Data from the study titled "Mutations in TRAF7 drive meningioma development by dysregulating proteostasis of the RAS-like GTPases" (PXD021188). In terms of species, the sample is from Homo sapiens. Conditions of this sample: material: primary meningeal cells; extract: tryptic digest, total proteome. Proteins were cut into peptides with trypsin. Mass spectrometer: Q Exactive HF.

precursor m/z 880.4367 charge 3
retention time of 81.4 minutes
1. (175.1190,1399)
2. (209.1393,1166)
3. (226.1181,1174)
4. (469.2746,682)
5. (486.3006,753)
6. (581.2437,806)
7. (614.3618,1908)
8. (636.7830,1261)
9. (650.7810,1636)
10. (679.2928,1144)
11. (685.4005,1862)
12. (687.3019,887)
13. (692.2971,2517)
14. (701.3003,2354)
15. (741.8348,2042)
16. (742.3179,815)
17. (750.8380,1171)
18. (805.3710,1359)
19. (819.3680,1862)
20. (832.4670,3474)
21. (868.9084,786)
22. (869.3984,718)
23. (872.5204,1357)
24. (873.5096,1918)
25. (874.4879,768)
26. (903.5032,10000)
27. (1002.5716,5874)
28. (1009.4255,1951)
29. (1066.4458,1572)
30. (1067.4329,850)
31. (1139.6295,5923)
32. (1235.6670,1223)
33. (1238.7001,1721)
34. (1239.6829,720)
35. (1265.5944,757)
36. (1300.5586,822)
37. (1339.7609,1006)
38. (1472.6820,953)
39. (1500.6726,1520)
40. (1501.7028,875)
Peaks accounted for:
y9 903.50
y11 1139.63
y10 1002.57
y8 832.47
b12-H2O²⁺ 692.30
b12²⁺ 701.30
b13-H2O²⁺ 741.83
b8 1009.43
y6 614.36
y7 685.40
b14²⁺ 819.37
y12 1238.70
b11²⁺ 650.78
b9 1066.45
b13 1500.67
y1 175.12
int. GAP 226.12
b13²⁺ 750.84
y13 1339.76
a13 1472.68
b11 1300.56
b13-NH3²⁺ 742.32
b4 581.24
b15²⁺ 868.91
y4 486.30
y4-NH3 469.27
Top candidate: C[Carbamidomethyl]TYRPAMEGPHTVHVAFAGAPITR (confident, 99%)
PTMs: carbamidomethylation on C1 | Theoretical neutral mass: 2638.2897 Da | Mass error: -0.5 ppm | Intensity explained: 79% | Backbone bonds with an ion: 13 of 23 | Protein: Filamin-C (FLNC, Q14315) | Protein positions: 438-461 | Order not shown by the fragments: C1-R4, P5-E8, P10-H11, G19-A20, P21-T23